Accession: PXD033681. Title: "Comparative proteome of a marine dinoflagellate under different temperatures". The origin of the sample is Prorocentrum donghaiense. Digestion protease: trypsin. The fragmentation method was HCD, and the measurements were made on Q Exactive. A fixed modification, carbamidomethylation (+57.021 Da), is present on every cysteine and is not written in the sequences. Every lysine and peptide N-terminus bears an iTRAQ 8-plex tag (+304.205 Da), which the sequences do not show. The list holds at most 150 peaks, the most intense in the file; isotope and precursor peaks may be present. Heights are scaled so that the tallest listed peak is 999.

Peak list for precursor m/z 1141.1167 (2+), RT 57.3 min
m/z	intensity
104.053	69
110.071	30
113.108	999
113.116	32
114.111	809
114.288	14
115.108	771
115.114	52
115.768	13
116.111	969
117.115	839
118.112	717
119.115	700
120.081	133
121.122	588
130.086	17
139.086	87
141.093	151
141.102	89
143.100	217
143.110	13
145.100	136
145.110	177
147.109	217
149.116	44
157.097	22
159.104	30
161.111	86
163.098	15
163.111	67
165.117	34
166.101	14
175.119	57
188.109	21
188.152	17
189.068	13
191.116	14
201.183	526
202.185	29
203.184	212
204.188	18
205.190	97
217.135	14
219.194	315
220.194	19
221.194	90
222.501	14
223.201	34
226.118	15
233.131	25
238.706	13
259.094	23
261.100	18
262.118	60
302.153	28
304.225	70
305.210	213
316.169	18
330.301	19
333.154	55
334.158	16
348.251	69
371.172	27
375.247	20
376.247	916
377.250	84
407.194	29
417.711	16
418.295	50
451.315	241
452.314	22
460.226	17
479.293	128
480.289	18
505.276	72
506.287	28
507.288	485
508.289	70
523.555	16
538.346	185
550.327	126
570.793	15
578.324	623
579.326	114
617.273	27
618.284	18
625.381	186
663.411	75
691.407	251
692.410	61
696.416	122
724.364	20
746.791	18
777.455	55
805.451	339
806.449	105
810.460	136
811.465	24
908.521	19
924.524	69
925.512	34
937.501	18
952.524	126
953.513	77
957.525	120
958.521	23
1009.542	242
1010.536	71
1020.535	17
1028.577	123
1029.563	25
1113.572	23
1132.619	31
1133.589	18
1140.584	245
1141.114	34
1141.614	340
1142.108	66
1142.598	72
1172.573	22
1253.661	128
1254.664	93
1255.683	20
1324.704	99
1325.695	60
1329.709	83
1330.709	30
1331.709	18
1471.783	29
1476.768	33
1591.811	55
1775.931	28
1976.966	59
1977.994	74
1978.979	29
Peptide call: AMALNFGMLAFNASSK
P(correct): 99%
Theoretical neutral mass: 2280.2220 Da | Protein: Mitochondrial 2-oxoglutarate/malate carrier protein (PCOR1329_LOCUS76855, A0ABN9XIA0) | Observed mass: 2280.219 Da | Residues the ladder does not order: M8-L9
Annotation:
104.053 → M immonium
113.108 → tag reporter
113.116 → tag reporter
114.111 → tag reporter
115.108 → tag reporter
115.114 → tag reporter
116.111 → tag reporter
117.115 → tag reporter
118.112 → tag reporter
119.115 → tag reporter
121.122 → tag reporter
189.068 → int GM
262.118 → int NF
302.153 → int GML
305.210 → intact tag
316.169 → int MAL
333.154 → int AFN
334.158 → int AFN isotope
348.251 → a1
376.247 → b1
377.250 → b1 isotope
451.315 → y1
452.314 → y1 isotope
479.293 → a2
507.288 → b2
508.289 → b2 isotope
538.346 → y2
550.327 → a3
578.324 → b3
579.326 → b3 isotope
625.381 → y3
663.411 → a4
691.407 → b4
692.410 → b4 isotope
696.416 → y4
777.455 → a5
805.451 → b5
806.449 → b5 isotope
810.460 → y5
811.465 → y5 isotope
924.524 → a6
952.524 → b6
957.525 → y6
958.521 → y6 isotope
1009.542 → b7
1028.577 → y7
1141.114 → prec++
1253.661 → b9
1254.664 → b9 isotope
1324.704 → b10
1329.709 → y10
1330.709 → y10 isotope
1331.709 → y10 2nd isotope
1471.783 → b11
1476.768 → y11